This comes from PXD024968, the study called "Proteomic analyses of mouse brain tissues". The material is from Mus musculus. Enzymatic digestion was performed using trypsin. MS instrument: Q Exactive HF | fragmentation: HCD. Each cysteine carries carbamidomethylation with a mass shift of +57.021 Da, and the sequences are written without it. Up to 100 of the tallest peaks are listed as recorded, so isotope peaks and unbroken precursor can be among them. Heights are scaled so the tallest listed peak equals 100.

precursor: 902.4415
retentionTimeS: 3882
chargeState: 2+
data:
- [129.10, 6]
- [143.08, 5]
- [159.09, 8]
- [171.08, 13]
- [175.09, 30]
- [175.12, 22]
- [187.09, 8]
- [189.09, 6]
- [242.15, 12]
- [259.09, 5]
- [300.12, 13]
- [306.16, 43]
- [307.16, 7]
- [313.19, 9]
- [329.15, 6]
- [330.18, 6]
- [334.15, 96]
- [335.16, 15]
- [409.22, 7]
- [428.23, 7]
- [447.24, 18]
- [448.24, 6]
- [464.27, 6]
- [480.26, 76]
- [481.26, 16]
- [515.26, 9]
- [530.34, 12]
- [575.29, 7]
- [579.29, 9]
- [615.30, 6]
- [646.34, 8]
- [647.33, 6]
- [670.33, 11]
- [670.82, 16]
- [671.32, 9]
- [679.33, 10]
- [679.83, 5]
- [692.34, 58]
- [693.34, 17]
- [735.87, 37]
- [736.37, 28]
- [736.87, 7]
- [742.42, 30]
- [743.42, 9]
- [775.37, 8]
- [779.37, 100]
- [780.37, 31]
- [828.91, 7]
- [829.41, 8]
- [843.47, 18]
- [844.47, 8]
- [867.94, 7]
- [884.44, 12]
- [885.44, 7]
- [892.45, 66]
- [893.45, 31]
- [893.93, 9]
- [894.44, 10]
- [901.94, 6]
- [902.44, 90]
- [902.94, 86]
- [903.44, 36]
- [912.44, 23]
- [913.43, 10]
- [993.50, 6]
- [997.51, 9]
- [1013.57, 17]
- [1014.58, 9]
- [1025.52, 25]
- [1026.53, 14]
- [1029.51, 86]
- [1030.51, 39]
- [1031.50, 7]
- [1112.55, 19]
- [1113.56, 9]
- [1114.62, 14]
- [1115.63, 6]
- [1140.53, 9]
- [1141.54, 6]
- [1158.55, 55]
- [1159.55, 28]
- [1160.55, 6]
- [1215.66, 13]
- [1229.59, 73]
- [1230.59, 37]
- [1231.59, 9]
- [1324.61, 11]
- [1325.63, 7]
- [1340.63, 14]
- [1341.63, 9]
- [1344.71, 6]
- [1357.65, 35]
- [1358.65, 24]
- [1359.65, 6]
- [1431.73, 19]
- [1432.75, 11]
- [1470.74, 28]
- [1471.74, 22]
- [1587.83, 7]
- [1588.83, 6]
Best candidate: FWLQAEHLSPDASFR [99%]
Modifications: none | Precursor mass error: -3.1 ppm | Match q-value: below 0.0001 | Taxon: Mus musculus | Precursor neutral mass: 1802.868 Da | Order taken from the database: P10-D11, S13-F14
Identified fragments: 175.12 y_1+, 409.22 y_3+, 480.26 y_4+, 692.34 y_6+, 779.37 y_7+, 892.45 y_8+, 1029.51 y_9+, 515.26 y_9++, 1158.55 y_10+, 1229.59 y_11+, 615.30 y_11++, 1357.65 y_12+, 679.33 y_12++, 1470.74 y_13+, 735.87 y_13++, 828.91 y_14++, 334.15 b_2+, 447.24 b_3+, 575.29 b_4+, 646.34 b_5+, 775.37 b_6+, 912.44 b_7+, 1025.52 b_8+, 1112.55 b_9+, 1140.53 y_10-H2O+, 1340.63 y_12-NH3+, 670.33 y_12-H2O++, 670.82 y_12-NH3++, 306.16 a_2+, 884.44 a_7+, 893.93 precursor-NH3++, 902.44 precursor++, 242.15 LQ internal, 300.12 SPD internal, 313.19 LQA internal, 329.15 QAE internal, 428.23 WLQ internal, 159.09 imm. W, 307.16 a_2+ isotope, 335.16 b_2+ isotope, 448.24 b_3+ isotope, 481.26 y_4+ isotope, 671.32 y_12-NH3++ isotope, 679.83 y_12++ isotope, 693.34 y_6+ isotope, 736.37 y_13++ isotope, 736.87 y_13++ 2nd isotope, 780.37 y_7+ isotope, 829.41 y_14++ isotope, 885.44 a_7+ isotope, 893.45 y_8+ isotope, 902.94 precursor++ isotope, 903.44 precursor++ 2nd isotope, 913.43 b_7+ isotope, 1026.53 b_8+ isotope, 1030.51 y_9+ isotope, 1113.56 b_9+ isotope, 1141.54 y_10-H2O+ isotope, 1159.55 y_10+ isotope, 1160.55 y_10+ 2nd isotope, 1230.59 y_11+ isotope, 1358.65 y_12+ isotope, 1359.65 y_12+ 2nd isotope, 1471.74 y_13+ isotope
Further peaks fit a co-eluting peptide: STEECLSYFGVSETTGLTPDQVKR/3 at m/z 902.10, with 189.09 b_2+, 530.34 y_4+, 742.42 y_6+, 843.47 y_7+, 1013.57 y_9+, 1114.62 y_10+, 1215.66 y_11+, 1344.71 y_12+, 1431.73 y_13+, 1587.83 y_15+